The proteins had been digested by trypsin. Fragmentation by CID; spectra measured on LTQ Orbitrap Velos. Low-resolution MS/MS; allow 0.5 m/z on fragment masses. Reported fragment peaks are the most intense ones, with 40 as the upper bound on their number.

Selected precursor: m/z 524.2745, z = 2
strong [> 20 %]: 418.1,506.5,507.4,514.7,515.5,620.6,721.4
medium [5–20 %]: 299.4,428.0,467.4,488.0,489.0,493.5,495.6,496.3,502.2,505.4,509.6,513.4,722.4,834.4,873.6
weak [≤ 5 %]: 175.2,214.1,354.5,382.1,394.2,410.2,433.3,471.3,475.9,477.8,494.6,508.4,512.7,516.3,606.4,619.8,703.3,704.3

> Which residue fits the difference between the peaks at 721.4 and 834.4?
The gap amounts to 113.0; the matching residue is leucine or isoleucine (L/I) at residue mass 113.1.

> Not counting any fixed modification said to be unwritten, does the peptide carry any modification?
No, none to report.

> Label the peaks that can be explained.
| m/z | ion |
|---|---|
| 175.2 | y1 +R |
| 505.4 | y4 +SKD |
| 721.4 | y6 +TD |
| 834.4 | y7 +L |
| 467.4 | y8++ +V |
| 214.1 | b3 +GGV |
| 873.6 | b9 |
| 703.3 | y6-H2O |
| 410.2 | b5-H2O |
| 418.1 | y3 or y7++ |
| 515.5 | precursor-H2O++ |
| 722.4 | y6 isotope |

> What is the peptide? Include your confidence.
  GGVLTDSKDR [99%]

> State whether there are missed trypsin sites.
n = 1; after K8.

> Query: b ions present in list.
b3 and b9.

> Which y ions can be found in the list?
y1, y4, y6, y7 and y8.

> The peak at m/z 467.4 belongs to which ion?
For m/z 467.4, the assignment is y8++: the last 8 residues (VLTDSKDR), charge 2+.